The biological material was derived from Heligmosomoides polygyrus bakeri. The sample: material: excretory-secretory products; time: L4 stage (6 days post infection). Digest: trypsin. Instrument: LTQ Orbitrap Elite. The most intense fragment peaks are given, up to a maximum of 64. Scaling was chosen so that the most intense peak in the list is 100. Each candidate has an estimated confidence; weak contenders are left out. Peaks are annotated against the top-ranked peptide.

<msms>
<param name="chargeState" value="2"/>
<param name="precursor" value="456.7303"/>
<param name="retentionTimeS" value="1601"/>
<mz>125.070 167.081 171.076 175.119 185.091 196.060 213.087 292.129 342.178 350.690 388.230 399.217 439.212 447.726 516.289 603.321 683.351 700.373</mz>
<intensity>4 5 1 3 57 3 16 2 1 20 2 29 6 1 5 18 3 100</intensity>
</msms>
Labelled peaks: {"y1": 175.119, "a2": 185.091, "b2": 213.087, "b3-H2O": 292.129, "y6-NH3^2": 342.178, "y6^2": 350.690, "y3": 388.230, "y7^2": 399.217, "p-H2O^2": 447.726, "y4": 516.289, "y5": 603.321, "y6-NH3": 683.351, "y6": 700.373}
Candidate: DPPSQNVR (prob. 99%)
PTMs: none
Mass error: -0.1 ppm
Bonds covered: 6 of 7
Species: Heligmosomoides polygyrus
Neutral mass: 911.446 Da
Stretches of unproven order: N6-V7